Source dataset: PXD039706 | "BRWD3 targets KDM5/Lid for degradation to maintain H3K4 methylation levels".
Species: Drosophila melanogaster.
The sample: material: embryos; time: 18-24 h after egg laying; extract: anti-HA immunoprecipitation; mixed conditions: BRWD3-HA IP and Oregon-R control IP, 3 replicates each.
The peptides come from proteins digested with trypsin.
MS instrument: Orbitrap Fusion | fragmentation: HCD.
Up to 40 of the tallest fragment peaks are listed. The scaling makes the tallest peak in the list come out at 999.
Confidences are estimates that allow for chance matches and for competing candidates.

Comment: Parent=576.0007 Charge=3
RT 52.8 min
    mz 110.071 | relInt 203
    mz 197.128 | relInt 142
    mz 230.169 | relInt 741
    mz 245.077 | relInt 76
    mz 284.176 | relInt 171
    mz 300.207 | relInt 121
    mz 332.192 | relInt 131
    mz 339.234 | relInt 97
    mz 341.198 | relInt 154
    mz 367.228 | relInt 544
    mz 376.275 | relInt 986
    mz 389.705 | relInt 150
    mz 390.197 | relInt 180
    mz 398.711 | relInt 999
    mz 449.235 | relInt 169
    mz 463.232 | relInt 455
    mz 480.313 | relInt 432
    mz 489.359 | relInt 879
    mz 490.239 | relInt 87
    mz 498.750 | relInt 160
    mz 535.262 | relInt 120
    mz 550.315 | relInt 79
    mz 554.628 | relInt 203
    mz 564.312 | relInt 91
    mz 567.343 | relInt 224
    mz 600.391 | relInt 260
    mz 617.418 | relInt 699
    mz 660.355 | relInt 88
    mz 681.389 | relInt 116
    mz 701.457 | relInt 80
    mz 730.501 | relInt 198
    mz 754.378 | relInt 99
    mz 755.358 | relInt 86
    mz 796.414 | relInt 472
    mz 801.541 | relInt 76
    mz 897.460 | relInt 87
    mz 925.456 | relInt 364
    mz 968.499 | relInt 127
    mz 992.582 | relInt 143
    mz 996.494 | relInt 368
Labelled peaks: 376.275 -> y1; 489.359 -> y2; 617.418 -> y3; 730.501 -> y4; 801.541 -> y5; 367.228 -> b1; 480.313 -> b2; 567.343 -> b3; 284.176 -> b3²⁺; 681.389 -> b4; 341.198 -> b4²⁺; 796.414 -> b5; 398.711 -> b5²⁺; 925.456 -> b6; 463.232 -> b6²⁺; 996.494 -> b7; 498.750 -> b7²⁺; 600.391 -> y3-NH3; 332.192 -> b4-H2O²⁺; 389.705 -> b5-H2O²⁺; 390.197 -> b5-NH3²⁺; 490.239 -> b7-NH3²⁺; 339.234 -> a1; 897.460 -> a6; 968.499 -> a7; 245.077 -> internal DE; 110.071 -> imm. H; 230.169 -> whole tag
Likeliest peptide: [TMT6plex]-HISNDEAIQLK[TMT6plex]
Chance of being right: 0.99
PTMs: a TMT 6/10/11-plex tag on the N-terminus and a TMT 6/10/11-plex tag on K11; Chemical formula: C70[13C]8H130N18[15N]2O23; Mass error: -1.4 ppm; Share of listed intensity explained: 87%